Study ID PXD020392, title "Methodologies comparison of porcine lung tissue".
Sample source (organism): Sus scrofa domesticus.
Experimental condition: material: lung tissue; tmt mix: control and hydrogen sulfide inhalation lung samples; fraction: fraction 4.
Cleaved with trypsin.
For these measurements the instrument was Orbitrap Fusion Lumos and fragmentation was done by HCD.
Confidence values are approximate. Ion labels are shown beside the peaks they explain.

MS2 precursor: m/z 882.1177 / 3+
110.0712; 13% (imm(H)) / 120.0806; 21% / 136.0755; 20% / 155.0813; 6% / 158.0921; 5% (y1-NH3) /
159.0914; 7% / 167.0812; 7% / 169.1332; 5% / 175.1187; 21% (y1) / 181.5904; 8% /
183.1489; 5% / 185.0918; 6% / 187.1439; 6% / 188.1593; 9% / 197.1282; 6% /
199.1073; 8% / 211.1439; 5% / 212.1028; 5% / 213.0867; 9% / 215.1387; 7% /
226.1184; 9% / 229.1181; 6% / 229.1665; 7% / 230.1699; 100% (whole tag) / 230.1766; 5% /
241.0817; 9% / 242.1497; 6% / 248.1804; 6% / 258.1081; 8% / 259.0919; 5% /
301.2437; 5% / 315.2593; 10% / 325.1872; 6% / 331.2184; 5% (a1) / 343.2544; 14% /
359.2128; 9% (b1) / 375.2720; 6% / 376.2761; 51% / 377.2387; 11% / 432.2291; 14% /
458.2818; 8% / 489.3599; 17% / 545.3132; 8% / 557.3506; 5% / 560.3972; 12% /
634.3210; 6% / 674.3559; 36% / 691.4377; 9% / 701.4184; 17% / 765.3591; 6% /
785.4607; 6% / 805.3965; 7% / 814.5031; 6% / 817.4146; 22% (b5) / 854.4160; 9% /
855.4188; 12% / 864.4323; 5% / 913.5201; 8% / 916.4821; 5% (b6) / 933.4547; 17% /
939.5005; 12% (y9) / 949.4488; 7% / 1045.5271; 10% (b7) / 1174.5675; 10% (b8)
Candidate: (+229.16)-ETIEDVEEMLSSLPGVTSVHSR
Assignment confidence: fairly high
PTMs: a TMT 6/10/11-plex tag on the N-terminus
Formula: C109[13C]4H187N28[15N]O41S
Precursor mass error: +1.8 ppm
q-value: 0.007
Order taken from the database: T2-D5, M9-L13, P14-S21
Probably co-isolated: (+229.16)-SDLEM(+15.99)QYETLQEELMALK(+229.16) [z=3] - y1 at 376.2761, b2 at 432.2291, y2 at 489.3599, b3 at 545.3132, y3 at 560.3972, b4 at 674.3559, y4 at 691.4377, b6 at 949.4488